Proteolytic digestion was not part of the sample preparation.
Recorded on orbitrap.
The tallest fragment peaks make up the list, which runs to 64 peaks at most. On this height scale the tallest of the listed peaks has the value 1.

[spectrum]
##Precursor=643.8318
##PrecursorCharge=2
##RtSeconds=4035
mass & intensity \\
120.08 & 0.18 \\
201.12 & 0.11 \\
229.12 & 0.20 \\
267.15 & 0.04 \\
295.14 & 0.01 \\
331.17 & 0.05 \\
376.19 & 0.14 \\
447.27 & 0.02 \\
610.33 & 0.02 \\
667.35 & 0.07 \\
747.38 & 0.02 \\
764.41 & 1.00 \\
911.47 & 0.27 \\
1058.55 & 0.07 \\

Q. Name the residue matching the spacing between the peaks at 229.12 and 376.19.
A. The distance between the peaks is 147.07, which fits the residue mass of phenylalanine (F), 147.07.

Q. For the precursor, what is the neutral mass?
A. With 1.00728 as the proton mass, (m/z − 1.00728) × 2 = 1285.649 Da.

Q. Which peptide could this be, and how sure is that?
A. DLFFPGYSKGR
Estimated confidence: 99%

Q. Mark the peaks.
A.
- immonium F, 120.08
- a2, 201.12
- b2, 229.12
- internal FF-CO, 267.15
- internal FF, 295.14
- b3, 376.19
- y4, 447.27
- y5, 610.33
- y6, 667.35
- y7-NH3, 747.38
- y7, 764.41
- y8, 911.47
- y9, 1058.55

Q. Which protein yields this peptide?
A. E3 ubiquitin-protein ligase UHRF2 (UHRF2, Q96PU4), residues 792 to 802.

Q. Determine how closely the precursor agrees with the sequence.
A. theoretical_mz=643.8300; error=+2.7 ppm.

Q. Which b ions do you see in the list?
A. b2 and b3.